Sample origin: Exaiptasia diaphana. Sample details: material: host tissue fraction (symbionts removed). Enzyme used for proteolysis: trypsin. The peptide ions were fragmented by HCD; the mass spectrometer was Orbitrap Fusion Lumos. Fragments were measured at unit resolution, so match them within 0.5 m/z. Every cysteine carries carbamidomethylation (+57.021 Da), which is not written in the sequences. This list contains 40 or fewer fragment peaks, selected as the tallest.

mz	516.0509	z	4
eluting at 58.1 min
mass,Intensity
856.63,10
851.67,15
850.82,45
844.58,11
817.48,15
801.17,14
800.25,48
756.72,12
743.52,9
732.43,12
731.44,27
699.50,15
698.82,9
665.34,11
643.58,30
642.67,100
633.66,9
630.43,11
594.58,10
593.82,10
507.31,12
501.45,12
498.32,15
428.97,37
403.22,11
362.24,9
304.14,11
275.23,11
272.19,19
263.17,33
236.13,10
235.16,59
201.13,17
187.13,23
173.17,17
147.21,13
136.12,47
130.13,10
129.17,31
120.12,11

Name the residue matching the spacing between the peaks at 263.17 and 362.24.
The gap amounts to 99.07; the matching residue is valine (V) at residue mass 99.07.

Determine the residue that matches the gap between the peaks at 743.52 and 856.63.
Taking the difference yields 113.11, in agreement with leucine or isoleucine (L/I), residue mass 113.08.

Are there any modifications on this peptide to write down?
No, nothing to report.

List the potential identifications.
VYVTSDLPSDKLLEIIKK
Estimated confidence: very strong, 99%
Lower-ranked matches: -

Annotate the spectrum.
129.17 -> y1-H2O+, 136.12 -> immonium Y, 147.21 -> y1+, 235.16 -> a2+, 263.17 -> b2+, 275.23 -> y2+, 362.24 -> b3+, 428.97 -> y11+++ or y7++, 501.45 -> y4+, 593.82 -> y10++, 630.43 -> y5+, 642.67 -> y11++, 665.34 -> b6+, 743.52 -> y6+, 756.72 -> y13++, 800.25 -> y14++, 850.82 -> y15++, 856.63 -> y7+

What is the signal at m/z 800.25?
The identity of the m/z 800.25 peak is y14++: the last 14 residues (SDLPSDKLLEIIKK), charge 2+.

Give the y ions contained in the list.
y1, y2, y4, y5, y6, y7, y10, y11, y13, y14 and y15.

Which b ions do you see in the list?
b2, b3 and b6.